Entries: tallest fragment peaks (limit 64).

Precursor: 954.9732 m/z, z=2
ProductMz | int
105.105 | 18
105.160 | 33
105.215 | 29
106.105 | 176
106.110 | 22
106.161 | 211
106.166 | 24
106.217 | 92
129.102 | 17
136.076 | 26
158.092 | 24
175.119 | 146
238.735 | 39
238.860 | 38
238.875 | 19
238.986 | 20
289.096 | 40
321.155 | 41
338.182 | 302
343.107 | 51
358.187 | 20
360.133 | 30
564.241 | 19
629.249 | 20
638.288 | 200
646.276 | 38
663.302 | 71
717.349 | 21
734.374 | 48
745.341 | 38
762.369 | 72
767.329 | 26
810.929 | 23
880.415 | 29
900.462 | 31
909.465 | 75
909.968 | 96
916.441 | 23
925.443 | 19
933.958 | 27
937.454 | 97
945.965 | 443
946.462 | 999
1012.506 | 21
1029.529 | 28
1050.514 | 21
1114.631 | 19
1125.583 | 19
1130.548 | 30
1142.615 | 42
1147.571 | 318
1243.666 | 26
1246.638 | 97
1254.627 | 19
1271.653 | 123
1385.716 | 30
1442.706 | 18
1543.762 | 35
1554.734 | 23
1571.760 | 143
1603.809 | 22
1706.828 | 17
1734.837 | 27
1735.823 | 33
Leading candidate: QC(+57.02)AFRVPGLIEGNEYR
Conf.: 99%
PTMs: carbamidomethylation on C2 | Calculated mass: 1907.9312 Da | Matched intensity: 76% | Cleavages seen: 12 of 15 | From protein: Titin (TTN, Q8WZ42) | Location: 18788-18803 | Organism: Homo sapiens | Order not fixed by the main ion series: Q1-C2, F4-R5, G12-N13
Marked peaks:
- imm. Y, 136.076
- y1-NH3, 158.092
- y1, 175.119
- b2, 289.096
- y2-NH3, 321.155
- y2, 338.182
- b3-NH3, 343.107
- b3, 360.133
- y4-NH3, 564.241
- y5, 638.288
- b5-NH3, 646.276
- b5, 663.302
- a6, 734.374
- b6-NH3, 745.341
- b6, 762.369
- y6, 767.329
- y14++, 810.929
- y7, 880.415
- b8, 916.441
- precursor-H2O++, 945.965
- precursor-NH3++, 946.462
- b9-NH3, 1012.506
- b9, 1029.529
- y9, 1050.514
- b10-NH3, 1125.583
- y10-NH3, 1130.548
- b10, 1142.615
- y10, 1147.571
- a11, 1243.666
- y11, 1246.638
- b11-NH3, 1254.627
- b11, 1271.653
- y12-NH3, 1385.716
- b13, 1442.706
- a14, 1543.762
- b14-NH3, 1554.734
- b14, 1571.760
- y14-NH3, 1603.809
- a15, 1706.828
- b15, 1734.837

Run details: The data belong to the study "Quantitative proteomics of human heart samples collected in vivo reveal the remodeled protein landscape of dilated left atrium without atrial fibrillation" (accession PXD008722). The sample originates from Homo sapiens. Protease: trypsin. Instrument: Q Exactive, HCD.